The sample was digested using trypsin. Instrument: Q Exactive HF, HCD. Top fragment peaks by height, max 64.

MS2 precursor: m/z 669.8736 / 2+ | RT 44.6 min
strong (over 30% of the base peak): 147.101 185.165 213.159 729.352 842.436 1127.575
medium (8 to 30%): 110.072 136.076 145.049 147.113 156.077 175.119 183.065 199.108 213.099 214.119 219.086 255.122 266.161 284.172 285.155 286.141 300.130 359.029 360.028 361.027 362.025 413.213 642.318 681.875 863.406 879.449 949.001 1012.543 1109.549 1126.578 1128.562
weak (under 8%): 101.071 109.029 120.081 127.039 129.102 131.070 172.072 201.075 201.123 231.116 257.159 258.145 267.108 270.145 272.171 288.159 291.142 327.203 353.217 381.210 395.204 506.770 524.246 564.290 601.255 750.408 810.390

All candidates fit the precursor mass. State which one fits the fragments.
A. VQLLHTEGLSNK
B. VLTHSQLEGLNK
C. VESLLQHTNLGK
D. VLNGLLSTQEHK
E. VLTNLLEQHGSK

It's D: VLNGLLSTQEHK. The matched b and y ions number 1 for A, 3 for B, 1 for C, 11 for D and 3 for E.

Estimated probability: 99%
Peak identities:
y1	147.113
y2	284.172
y3	413.213
y5	642.318
y6	729.352
y7	842.436
y9	1012.543
y9++	506.770
y10	1126.578
b2	213.159
b3	327.203
y1-H2O	129.102
y2-H2O	266.161
y3-H2O	395.204
y4-NH3	524.246
y10-NH3	1109.549
a2	185.165
NG internal	172.072
LS internal	201.123
EH internal	267.108
LNG internal	285.155
Q immonium	101.071
H immonium	110.072